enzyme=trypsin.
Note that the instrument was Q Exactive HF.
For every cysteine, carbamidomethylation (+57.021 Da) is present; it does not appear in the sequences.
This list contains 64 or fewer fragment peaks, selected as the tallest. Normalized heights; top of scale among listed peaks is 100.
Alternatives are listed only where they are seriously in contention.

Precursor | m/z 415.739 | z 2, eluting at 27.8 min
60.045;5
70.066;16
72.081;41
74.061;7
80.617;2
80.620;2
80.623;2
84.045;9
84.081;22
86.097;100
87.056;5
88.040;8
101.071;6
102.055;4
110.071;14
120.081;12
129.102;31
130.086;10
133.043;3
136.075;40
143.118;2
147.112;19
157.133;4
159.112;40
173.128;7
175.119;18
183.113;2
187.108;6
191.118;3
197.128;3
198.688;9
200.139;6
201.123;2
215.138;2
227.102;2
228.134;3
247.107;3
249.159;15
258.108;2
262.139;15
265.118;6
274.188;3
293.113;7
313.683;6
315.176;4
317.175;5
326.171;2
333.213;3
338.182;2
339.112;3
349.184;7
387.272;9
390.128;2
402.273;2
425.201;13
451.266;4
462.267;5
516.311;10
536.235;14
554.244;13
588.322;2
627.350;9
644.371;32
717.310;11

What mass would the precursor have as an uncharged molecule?
A neutral mass of 829.463 Da follows from (m/z − 1.00728) × 2.

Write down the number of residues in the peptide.
It has 7 residues.

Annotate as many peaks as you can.
86.10 [immonium L/I] | 72.08 [immonium V] | 159.11 [a2] | 644.37 [y5] | 175.12 [y1] | 516.31 [y4] | 627.35 [y5-NH3] | 84.05 [immonium E-H2O] | 387.27 [y3] | 200.14 [int VQ-CO] | 101.07 [immonium Q] | 313.68 [y5-H2O++] | 187.11 [b2] | 60.05 [a1] | 102.06 [immonium E] | 274.19 [y2] | 228.13 [int VQ] | 258.11 [int QE]

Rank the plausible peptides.
SVQEIVR
Confidence: 98%

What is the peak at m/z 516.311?
The peak at m/z 516.311 belongs to y4, i.e. the last 4 residues (EIVR), charge 1+.

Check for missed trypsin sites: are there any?
No site was missed.

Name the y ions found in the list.
y1, y2, y3, y4 and y5.

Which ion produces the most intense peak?
Peak at m/z 86.097, assigned immonium L/I: the immonium ion of leucine or isoleucine.